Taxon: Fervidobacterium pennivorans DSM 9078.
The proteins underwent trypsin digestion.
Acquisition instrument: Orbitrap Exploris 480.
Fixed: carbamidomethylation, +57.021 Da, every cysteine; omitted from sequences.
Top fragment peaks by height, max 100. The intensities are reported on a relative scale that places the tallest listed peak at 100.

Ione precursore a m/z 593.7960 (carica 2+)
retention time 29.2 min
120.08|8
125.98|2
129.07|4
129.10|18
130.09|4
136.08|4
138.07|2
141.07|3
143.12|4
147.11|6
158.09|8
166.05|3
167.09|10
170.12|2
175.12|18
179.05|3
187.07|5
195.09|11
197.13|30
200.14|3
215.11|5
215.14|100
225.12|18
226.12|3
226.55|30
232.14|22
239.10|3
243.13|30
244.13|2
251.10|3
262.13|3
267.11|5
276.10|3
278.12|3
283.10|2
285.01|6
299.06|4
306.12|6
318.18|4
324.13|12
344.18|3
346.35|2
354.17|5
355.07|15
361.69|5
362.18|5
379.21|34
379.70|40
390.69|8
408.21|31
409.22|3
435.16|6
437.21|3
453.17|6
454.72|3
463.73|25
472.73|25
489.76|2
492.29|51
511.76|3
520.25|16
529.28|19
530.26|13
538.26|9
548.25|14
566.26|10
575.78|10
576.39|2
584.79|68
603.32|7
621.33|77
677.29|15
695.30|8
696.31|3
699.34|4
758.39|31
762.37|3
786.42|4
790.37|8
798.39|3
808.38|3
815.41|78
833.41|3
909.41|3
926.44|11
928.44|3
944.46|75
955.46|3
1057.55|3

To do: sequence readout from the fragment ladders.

For the precursor at m/z 593.7960 in charge state 2+, the neutral mass is 1185.577 Da.

y ladder, read from the C-terminal end, beginning with water plus a proton (19.018):
y1 175.12: +156.10 = R
y2 232.14: +57.02 = G
y3 379.21: +147.07 = F
y4 492.29: +113.08 = L/I
y5 621.33: +129.04 = E
y6 758.39: +137.06 = H
y7 815.41: +57.02 = G
y8 944.46: +129.05 = E
y9 1057.55: +113.09 = L/I
Subtract the last y ion from the whole peptide (MH+): 129.03 = E

b series, read from the N-terminus, starting from a proton (1.007):
b2 243.13: +242.12 = possibly E + L/I, or K + N (order not shown)
b ion 566.26: +323.13 = possibly H + W (order not shown)
b ion 695.30: +129.04 = E
b ion 808.38: +113.08 = L/I
b ion 955.46: +147.08 = F
What is left from the last b ion to MH+ less water: 213.11 = possibly G + R, or N + V (order not shown)

Spectrum assigned to ELEGHELFGR (calc. 1185.578 Da). These steps cannot tell L from I.

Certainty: firm, 99%
Fragment assignments: 120.08 (F immonium), 158.09 (y1-17), 167.09 (internal-GH-28), 175.12 (y1), 187.07 (internal-EG), 195.09 (internal-GH), 215.11 (y2-17), 215.14 (a2), 225.12 (b2-18), 232.14 (y2), 243.13 (b2), 267.11 (internal-HE), 306.12 (internal-EGH-18), 324.13 (internal-EGH), 354.17 (b3-18), 362.18 (y3-17), 379.21 (y3), 379.70 (y6^2+), 408.21 (y7^2+), 437.21 (internal-LEGH), 453.17 (internal-EGHE), 463.73 (y8-18^2+), 472.73 (y8^2+), 492.29 (y4), 529.28 (y9^2+), 538.26 (a5), 548.25 (b5-18), 566.26 (b5), 584.79 (p-18^2+), 603.32 (y5-18), 621.33 (y5), 677.29 (b6-18), 695.30 (b6), 758.39 (y6), 790.37 (b7-18), 798.39 (y7-17), 808.38 (b7), 815.41 (y7), 926.44 (y8-18), 944.46 (y8), 955.46 (b8), 1057.55 (y9)